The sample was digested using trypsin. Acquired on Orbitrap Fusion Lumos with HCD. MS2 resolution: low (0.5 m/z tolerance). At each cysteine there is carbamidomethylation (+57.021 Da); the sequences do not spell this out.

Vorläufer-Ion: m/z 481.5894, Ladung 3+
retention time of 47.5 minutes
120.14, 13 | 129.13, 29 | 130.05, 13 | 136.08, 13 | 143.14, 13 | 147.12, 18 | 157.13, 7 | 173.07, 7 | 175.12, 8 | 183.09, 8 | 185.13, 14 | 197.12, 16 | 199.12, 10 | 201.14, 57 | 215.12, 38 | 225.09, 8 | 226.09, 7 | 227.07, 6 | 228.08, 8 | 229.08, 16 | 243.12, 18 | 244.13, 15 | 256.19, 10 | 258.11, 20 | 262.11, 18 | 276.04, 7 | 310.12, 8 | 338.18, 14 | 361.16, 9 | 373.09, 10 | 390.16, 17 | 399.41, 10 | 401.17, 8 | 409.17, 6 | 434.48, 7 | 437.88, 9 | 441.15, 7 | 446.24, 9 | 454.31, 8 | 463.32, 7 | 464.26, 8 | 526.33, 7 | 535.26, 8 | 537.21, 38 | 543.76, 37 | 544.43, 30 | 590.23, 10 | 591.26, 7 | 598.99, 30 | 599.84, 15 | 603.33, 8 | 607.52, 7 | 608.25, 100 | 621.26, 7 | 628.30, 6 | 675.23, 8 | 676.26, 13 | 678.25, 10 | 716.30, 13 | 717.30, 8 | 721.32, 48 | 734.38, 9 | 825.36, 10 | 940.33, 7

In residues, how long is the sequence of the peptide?
It contains 12 residues.

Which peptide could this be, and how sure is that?
DLQPDRLTLEDK
Confidence: 99%

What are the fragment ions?
y1-18	129.13
y1	147.12
a2	201.14
b2	229.08
y2	262.11
y3-18	373.09
y7^2	437.88
b4	454.31
y9^2	543.76
y10-18^2	598.99
y10^2	608.25

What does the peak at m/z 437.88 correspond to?
Ion y7^2 is the peak at m/z 437.88: the last 7 residues (RLTLEDK), charge 2+.

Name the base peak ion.
Ion y10^2 is the peak at m/z 608.25: the last 10 residues (QPDRLTLEDK), charge 2+.

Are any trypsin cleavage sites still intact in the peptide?
1 altogether: after R6.

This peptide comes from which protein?
ZP domain-containing protein (A0A913X4J0), residues 50 to 61.